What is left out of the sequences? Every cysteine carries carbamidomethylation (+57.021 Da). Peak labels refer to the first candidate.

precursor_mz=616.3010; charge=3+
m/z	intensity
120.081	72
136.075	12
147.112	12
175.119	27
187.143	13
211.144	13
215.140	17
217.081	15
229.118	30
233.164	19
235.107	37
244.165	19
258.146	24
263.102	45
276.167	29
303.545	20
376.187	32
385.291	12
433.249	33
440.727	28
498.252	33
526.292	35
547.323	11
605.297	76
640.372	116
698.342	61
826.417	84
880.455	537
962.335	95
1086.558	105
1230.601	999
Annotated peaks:
147.112 → y1
526.292 → y4
880.455 → y7
440.727 → y7 2+
498.252 → y8 2+
229.118 → b2
376.187 → b3
258.146 → y2-H2O
120.081 → Imm-F
Best match: LDFLTDFDPEQHLEK
Match confidence: 0.90
Competing matches: none
Modifications: none
Theoretical neutral mass: 1845.8785 Da
Matched intensity: 30%
Bonds covered: 6 of 14
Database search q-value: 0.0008
Source protein: Uncharacterized protein (CHLRE_08g380201v5, A0A2K3DHZ1)
Position in protein: 68-82
Species: Chlamydomonas reinhardtii
Measured neutral mass: 1845.881 Da

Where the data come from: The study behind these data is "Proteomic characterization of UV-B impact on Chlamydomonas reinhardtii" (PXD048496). The sample comes from Chlamydomonas reinhardtii. Sample details: material: cells, membrane-enriched pellet; treatment: control (UV-B blocked); time: 16 h; medium: High Salt Medium. Enzyme: trypsin. The instrument was Q Exactive HF.